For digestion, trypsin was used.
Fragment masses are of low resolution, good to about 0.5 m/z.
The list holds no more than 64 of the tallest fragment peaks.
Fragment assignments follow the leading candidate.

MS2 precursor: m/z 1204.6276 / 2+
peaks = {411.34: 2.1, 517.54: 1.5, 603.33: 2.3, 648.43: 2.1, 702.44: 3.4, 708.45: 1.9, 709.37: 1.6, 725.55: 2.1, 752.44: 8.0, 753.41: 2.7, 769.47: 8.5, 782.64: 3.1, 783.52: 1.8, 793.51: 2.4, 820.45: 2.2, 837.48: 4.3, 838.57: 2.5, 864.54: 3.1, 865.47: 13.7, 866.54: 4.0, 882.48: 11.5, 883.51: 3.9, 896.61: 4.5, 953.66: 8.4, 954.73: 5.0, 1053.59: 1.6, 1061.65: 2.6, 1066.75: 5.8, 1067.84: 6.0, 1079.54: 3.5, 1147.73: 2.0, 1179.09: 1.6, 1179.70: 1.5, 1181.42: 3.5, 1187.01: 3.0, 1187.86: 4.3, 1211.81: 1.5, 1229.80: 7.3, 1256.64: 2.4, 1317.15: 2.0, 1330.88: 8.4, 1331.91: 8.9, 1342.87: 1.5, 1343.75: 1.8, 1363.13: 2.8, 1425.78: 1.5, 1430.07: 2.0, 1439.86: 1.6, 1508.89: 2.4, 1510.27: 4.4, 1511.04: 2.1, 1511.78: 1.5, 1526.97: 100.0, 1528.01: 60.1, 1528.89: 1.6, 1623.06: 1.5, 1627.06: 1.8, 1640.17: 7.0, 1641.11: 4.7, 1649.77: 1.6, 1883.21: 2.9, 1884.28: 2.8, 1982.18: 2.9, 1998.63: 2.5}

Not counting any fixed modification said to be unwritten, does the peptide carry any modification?
Yes. Mods: a heavy SILAC label on R21.

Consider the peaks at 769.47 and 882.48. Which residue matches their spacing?
Difference 113.01, in line with leucine or isoleucine (L/I) (residue mass 113.08).

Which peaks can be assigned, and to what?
[(411.34, "y3"), (725.55, "y6"), (752.44, "b6-NH3"), (753.41, "b6-NH3 13C"), (769.47, "b6"), (782.64, "y7"), (783.52, "y7 13C"), (864.54, "b7-H2O"), (865.47, "b7-NH3"), (866.54, "b7-NH3 13C"), (882.48, "b7"), (883.51, "b7 13C"), (896.61, "y8"), (953.66, "y9"), (954.73, "y9 13C"), (1061.65, "b9-NH3"), (1066.75, "y10"), (1179.70, "b10"), (1211.81, "y11-H2O"), (1229.80, "y11"), (1330.88, "y12"), (1508.89, "y14-H2O"), (1526.97, "y14"), (1528.01, "y14 13C"), (1623.06, "y15-NH3"), (1640.17, "y15"), (1641.11, "y15 13C"), (1883.21, "y17"), (1884.28, "y17 13C")]

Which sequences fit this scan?
YAYQNEIPVTYLGNGSNIIIR(+10)
Reliability: 99%
Other contenders: none

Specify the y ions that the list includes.
y3, y6, y7, y8, y9, y10, y11, y12, y14, y15 and y17.